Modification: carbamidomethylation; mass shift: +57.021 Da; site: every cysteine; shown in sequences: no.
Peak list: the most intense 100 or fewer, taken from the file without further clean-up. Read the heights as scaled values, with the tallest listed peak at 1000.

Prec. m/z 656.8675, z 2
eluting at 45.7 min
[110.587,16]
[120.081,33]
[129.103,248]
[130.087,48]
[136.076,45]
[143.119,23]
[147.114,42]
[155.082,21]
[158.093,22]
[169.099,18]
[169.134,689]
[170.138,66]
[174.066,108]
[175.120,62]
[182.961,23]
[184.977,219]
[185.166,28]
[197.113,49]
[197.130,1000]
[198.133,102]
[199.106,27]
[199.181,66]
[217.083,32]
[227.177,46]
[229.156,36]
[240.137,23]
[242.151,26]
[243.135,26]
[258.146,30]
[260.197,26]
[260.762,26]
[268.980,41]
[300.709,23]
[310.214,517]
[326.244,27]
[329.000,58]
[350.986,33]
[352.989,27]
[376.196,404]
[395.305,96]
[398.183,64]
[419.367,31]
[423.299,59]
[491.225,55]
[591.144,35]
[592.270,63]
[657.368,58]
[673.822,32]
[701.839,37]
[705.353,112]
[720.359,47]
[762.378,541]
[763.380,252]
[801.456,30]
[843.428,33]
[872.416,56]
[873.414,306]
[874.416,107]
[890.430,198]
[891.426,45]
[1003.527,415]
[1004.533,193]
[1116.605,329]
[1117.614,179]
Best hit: PVILQGLTDNSR [near certain, 99%]
Theoretical neutral mass: 1311.7147 Da
Precursor mass error: +4.4 ppm
Matched intensity: 78%
Cleavages seen: 9 of 11
Source protein: JmjC domain-containing protein 8 (JMJD8, Q96S16)
Species: Homo sapiens
Precursor neutral mass: 1311.720 Da
Order taken from the database: P1-V2, N10-S11
What each peak is:
158.093,y1-NH3
169.134,a2
170.138,a2 isotope
175.120,y1
197.130,b2
198.133,b2 isotope
199.181,IL-CO internal
217.083,TD internal
227.177,IL internal
242.151,LQ internal
310.214,b3
326.244,VIL internal
376.196,y3
395.305,a4
423.299,b4
491.225,y4
592.270,y5
705.353,y6
762.378,y7
763.380,y7 isotope
873.414,y8-NH3
874.416,y8-NH3 isotope
890.430,y8
891.426,y8 isotope
1003.527,y9
1004.533,y9 isotope
1116.605,y10
1117.614,y10 isotope

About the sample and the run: Species sampled: Homo sapiens. Enzymatic digestion was performed using trypsin. Fragmentation type: HCD.